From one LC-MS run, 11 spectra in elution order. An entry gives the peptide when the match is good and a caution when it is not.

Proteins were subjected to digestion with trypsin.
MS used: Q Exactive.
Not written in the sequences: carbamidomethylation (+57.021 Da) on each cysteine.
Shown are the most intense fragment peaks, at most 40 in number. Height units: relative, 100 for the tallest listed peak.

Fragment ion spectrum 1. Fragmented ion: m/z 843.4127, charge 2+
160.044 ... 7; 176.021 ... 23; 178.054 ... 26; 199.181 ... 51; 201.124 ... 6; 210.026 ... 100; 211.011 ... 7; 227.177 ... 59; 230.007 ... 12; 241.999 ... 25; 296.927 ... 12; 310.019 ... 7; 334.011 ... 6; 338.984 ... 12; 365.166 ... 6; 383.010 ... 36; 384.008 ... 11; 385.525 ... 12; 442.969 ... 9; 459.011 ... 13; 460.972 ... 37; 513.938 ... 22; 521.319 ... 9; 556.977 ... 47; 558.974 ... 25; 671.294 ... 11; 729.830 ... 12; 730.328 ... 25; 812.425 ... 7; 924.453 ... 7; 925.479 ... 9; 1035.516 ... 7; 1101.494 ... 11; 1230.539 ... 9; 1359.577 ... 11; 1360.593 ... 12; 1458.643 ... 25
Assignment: LIVEECETGYDTKK via the M+1 peak - 85% / something unlisted - 15%
PTMs: only the fixed ones; Formula: C72H117N17O27S; Bonds covered: 5 of 13; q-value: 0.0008
Peak identities: 812.43 = y7, 1101.49 = y9 +CE, 1230.54 = y10 +E, 1359.58 = y11 +E, 1458.64 = y12 +V, 729.83 = y12²⁺, 227.18 = b2 +LI, 671.29 = y11-H2O²⁺, 199.18 = a2, 730.33 = y12²⁺ M+1

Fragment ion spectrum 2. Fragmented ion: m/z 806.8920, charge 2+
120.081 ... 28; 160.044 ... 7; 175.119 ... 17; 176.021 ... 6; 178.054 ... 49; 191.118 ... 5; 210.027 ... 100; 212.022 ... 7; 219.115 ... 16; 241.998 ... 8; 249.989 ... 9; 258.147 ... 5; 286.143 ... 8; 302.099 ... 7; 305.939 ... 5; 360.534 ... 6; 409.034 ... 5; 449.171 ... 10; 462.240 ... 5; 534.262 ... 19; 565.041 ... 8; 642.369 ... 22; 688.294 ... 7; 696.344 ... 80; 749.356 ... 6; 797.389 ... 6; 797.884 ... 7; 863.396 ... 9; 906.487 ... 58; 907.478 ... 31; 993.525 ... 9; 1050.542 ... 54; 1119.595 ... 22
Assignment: FADDLGSPIPHSAER via the M+1 peak - 99%
PTMs: none; Formula: C70H106N20O24; Bonds covered: 8 of 14; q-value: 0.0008
Peak identities: 175.12 = y1 +R, 462.24 = y4 +SAE, 696.34 = y6 +PH, 906.49 = y8 +PI, 993.53 = y9 +S, 1050.54 = y10 +G, 219.12 = b2 +FA, 449.17 = b4 +DD, 688.29 = b7-H2O, 191.12 = a2, 797.39 = prec-H2O²⁺, 797.88 = prec-NH3²⁺, 258.15 = internal LGS, 286.14 = internal DLG, 302.10 = internal ADD, 120.08 = imm. F

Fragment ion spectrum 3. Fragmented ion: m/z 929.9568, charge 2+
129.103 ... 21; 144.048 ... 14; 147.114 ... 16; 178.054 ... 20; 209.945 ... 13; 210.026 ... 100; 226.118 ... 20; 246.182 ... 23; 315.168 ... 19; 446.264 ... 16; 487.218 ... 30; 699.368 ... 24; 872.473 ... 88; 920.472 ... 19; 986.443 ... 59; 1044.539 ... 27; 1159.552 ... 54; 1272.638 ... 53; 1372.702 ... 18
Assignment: DKAGDVIDGDPETVAEVK via the M+1 peak - 99%
PTMs: none; Formula: C78H128N20O32; Bonds covered: 9 of 17; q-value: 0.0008
Peak identities: 147.11 = y1 +K, 246.18 = y2 +V, 446.26 = y4 +AE, 872.47 = y8, 1044.54 = y10 +GD, 1159.55 = y11 +D, 1272.64 = y12 +I, 315.17 = b3 +DKA, 487.22 = b5 +GD, 699.37 = b7 +VI, 986.44 = b10 +DGD, 129.10 = y1-H2O, 226.12 = b2-H2O

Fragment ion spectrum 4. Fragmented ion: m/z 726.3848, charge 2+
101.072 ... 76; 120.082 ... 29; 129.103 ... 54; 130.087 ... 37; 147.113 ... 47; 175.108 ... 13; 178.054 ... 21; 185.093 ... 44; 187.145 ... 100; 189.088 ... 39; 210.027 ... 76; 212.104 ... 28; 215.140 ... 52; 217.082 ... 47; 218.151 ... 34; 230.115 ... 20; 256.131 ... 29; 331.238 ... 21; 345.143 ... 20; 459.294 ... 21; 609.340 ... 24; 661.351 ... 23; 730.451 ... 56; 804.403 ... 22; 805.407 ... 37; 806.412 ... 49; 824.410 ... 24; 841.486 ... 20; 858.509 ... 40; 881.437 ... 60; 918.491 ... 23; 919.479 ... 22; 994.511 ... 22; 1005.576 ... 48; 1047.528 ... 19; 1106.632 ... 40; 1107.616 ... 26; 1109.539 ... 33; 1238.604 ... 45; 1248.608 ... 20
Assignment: SEQTFQSAIQLAK via the M+1 peak - 99%
PTMs: none; Formula: C63H103N17O22; Bonds covered: 9 of 12; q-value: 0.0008
Peak identities: 147.11 = y1 +K, 218.15 = y2 +A, 331.24 = y3 +L, 459.29 = y4 +Q, 730.45 = y7 +SAI, 858.51 = y8 +Q, 1005.58 = y9 +F, 1106.63 = y10 +T, 217.08 = b2 +SE, 345.14 = b3 +Q, 129.10 = y1-H2O, 130.09 = y1-NH3, 841.49 = y8-NH3, 609.34 = y11-NH3²⁺, 189.09 = a2, 101.07 = imm. Q, 120.08 = imm. F

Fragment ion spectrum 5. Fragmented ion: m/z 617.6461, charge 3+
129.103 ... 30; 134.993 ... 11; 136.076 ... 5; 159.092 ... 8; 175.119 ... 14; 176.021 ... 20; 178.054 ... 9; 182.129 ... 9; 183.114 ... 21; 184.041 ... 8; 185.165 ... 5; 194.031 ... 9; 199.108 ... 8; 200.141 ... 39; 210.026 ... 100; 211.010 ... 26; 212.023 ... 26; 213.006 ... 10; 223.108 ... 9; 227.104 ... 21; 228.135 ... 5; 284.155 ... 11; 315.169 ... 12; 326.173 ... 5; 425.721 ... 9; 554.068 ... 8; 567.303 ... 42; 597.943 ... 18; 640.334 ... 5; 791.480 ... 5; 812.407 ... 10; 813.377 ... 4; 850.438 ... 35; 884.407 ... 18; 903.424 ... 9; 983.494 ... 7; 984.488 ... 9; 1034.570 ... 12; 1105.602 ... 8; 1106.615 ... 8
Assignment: QVPEVSGGLVAMDPHTGR via the M+1 peak - 90%
PTMs: none; Formula: C78H128N24O26S; Bonds covered: 6 of 17; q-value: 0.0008
Peak identities: 175.12 = y1 +R, 567.30 = y5, 284.16 = y5²⁺, 813.38 = y7 +MD, 884.41 = y8 +A, 228.14 = b2 +QV, 640.33 = b6, 850.44 = b9-NH3, 200.14 = a2, 315.17 = internal SGGL, 326.17 = internal VPE

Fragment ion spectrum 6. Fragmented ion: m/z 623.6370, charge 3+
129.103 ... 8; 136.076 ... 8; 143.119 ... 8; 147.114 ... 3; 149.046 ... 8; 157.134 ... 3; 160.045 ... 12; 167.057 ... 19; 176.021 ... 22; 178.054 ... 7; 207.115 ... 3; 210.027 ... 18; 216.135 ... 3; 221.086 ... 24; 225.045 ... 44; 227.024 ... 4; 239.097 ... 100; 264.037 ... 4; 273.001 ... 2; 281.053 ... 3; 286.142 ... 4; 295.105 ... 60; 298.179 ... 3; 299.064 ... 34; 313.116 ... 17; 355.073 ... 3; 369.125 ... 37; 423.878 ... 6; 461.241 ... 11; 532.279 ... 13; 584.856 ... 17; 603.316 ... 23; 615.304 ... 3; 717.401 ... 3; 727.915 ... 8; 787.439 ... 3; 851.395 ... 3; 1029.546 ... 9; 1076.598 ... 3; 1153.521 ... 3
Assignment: IGDETVTSYDAIAAGDAAK via the M+1 peak - 90%
PTMs: none; Formula: C79H126N20O32; Bonds covered: 7 of 18; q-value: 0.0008
Peak identities: 147.11 = y1 +K, 461.24 = y5, 532.28 = y6 +A, 603.32 = y7 +A, 787.44 = y9 +AI, 286.14 = b3 +IGD, 615.30 = b6 +ETV, 129.10 = y1-H2O, 143.12 = a2, 136.08 = imm. Y

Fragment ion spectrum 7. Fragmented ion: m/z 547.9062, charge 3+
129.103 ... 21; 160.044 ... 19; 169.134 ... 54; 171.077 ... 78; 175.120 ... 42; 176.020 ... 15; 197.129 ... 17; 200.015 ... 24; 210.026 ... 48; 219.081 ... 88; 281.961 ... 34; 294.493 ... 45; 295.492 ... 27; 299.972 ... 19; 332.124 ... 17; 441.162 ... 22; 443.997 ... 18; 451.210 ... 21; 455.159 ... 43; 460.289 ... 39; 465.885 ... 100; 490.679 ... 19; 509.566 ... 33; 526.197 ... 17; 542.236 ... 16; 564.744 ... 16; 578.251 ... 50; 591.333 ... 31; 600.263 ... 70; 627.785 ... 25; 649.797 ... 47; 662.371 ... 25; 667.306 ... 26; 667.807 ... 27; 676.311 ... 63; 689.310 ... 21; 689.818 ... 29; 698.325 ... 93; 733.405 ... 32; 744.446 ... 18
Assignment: DMPVAGGGGEAAMTALR, carrying a calcium ion in place of two protons (+37.947 Da) at an undetermined site - 90%
Peak identities: 175.12 = y1 +R, 460.29 = y4 +TAL, 591.33 = y5 +M, 662.37 = y6 +A, 733.41 = y7 +A, 564.74 = y12²⁺, 600.26 = y13²⁺ +A, 649.80 = y14²⁺ +V, 698.33 = y15²⁺ +P, 465.89 = y15³⁺, 509.57 = y16³⁺ +M, 219.08 = a2, 542.24 = prec-NH3³⁺

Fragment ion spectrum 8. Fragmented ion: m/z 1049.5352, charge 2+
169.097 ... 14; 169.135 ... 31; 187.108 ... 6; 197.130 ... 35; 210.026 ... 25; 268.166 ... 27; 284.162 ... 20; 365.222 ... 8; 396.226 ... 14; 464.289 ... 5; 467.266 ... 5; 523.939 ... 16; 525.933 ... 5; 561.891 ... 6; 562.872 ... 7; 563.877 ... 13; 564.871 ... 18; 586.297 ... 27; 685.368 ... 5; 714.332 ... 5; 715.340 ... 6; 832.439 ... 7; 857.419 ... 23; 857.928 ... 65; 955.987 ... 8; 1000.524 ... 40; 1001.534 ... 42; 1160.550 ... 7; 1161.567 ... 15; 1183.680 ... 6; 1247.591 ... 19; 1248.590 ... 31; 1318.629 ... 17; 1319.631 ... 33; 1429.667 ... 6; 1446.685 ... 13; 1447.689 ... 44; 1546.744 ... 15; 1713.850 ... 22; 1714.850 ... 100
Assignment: SVPVPAVQASCPAFVGPAADR via the M+2 peak - 55% / SVPVPAVQ[+0.9840]ASCPAFVGPAADR via the M+1 peak - 45%
The 1 Da shift has two readings: isotope or deamidation.
Peak identities for the leading candidate: 586.30 = y6, 685.37 = y7 +V, 832.44 = y8 +F, 1000.52 = y10 +PA, 1160.55 = y11 +C, 1247.59 = y12 +S, 1318.63 = y13 +A, 1446.69 = y14 +Q, 1713.85 = y17 +PAV, 857.42 = y17²⁺, 187.11 = b2 +SV, 284.16 = b3 +P, 1429.67 = y14-NH3, 715.34 = y14-NH3²⁺, 169.10 = b2-H2O, 365.22 = b4-H2O, 268.17 = internal VPA, 396.23 = internal PAVQ, 464.29 = internal PVPAV, 467.27 = internal PAVQA, 857.93 = y17²⁺ M+1, 1001.53 = y10 M+1, 1248.59 = y12 M+1, 1319.63 = y13 M+1, 1447.69 = y14 M+1, 1714.85 = y17 M+1

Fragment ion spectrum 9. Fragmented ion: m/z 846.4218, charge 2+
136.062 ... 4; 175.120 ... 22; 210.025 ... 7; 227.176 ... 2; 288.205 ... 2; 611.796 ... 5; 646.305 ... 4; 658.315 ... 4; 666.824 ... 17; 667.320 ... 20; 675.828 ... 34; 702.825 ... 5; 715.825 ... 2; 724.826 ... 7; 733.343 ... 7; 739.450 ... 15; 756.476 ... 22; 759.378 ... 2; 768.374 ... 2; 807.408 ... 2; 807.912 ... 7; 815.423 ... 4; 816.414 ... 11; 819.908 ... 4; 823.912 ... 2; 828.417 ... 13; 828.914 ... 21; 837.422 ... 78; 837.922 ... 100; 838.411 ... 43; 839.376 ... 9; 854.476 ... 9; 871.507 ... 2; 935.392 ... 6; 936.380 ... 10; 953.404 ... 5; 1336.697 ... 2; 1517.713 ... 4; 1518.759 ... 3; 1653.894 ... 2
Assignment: no reliable match

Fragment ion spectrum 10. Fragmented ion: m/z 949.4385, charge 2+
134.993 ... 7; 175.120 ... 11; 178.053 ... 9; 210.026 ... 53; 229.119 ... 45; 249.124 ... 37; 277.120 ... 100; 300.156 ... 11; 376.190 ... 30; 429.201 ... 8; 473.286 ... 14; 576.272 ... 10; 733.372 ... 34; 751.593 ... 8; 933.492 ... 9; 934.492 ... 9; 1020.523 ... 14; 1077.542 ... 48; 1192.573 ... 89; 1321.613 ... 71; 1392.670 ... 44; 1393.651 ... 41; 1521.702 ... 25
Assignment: FEVEAEN[+0.9840]GSTVMENAIR via the M+1 peak - 90%
PTMs: deamidation on N7; Formula: C79H125N21O31S; Bonds covered: 10 of 16
Peak identities: 175.12 = y1 +R, 473.29 = y4 +NAI, 733.37 = y6 +ME, 933.49 = y8 +TV, 1020.52 = y9 +S, 1077.54 = y10 +G, 1192.57 = y11 +N[+0.9840], 1321.61 = y12 +E, 1521.70 = y14 +EA, 277.12 = b2 +FE, 376.19 = b3 +V, 576.27 = b5 +EA, 249.12 = a2, 229.12 = internal EV, 300.16 = internal VEA, 429.20 = internal EVEA, 934.49 = y8 M+1

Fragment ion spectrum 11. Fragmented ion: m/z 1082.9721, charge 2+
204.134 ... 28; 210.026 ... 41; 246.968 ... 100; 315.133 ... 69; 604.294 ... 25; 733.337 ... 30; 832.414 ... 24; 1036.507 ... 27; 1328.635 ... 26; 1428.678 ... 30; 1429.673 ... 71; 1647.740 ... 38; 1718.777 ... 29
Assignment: EANMASMTYQ[+0.9840]GFVEGDDIGK via the M+1 peak - 60% / EANMASMTYQGFVEGDDIGK via the M+2 peak - 30%
The 1 Da shift has two readings: isotope or deamidation.
Peak identities for the leading candidate: 204.13 = y2 +GK, 604.29 = y6, 733.34 = y7 +E, 832.41 = y8 +V, 1036.51 = y10 +GF, 1328.64 = y12 +YQ[+0.9840], 1429.67 = y13 +T, 1647.74 = y15 +SM, 1718.78 = y16 +A, 315.13 = b3 +EAN